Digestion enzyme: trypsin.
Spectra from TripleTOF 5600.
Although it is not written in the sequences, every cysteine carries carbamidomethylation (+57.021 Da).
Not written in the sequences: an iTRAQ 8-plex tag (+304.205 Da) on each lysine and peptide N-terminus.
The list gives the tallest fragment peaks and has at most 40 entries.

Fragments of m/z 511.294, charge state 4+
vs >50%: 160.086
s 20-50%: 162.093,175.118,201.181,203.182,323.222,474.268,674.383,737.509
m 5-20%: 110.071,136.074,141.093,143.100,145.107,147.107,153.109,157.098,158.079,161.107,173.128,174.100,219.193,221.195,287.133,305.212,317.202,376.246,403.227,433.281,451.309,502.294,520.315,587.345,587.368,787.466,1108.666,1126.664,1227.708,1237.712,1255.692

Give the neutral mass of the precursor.
Take the m/z, subtract 1.00728, multiply what remains by 4, and you get 2041.147 Da.

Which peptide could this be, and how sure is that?
1. KQSSSEISLAVER, high, 99%

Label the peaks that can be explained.
175.12 = y1 | 287.13 = y2-NH3 | 305.21 = cleaved tag | 403.23 = y3 | 433.28 = b2++ | 474.27 = y4 | 520.32 = b4++ | 587.35 = y5 | 674.38 = y6 | 737.51 = b1 | 787.47 = y7 | 1108.67 = b5-H2O | 1126.66 = b5 | 1227.71 = a6 | 1237.71 = b6-H2O | 1255.69 = b6

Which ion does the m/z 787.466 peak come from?
The ion at m/z 787.466 is y7, corresponding to the last 7 residues (ISLAVER), charge 1+.

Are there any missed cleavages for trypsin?
Cleavage did not occur after K1; the total is 1.

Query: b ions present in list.
b1, b2, b4, b5 and b6.

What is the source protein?
Protein PRRC2A (Prrc2a, Q7TSC1), residues 452 to 464.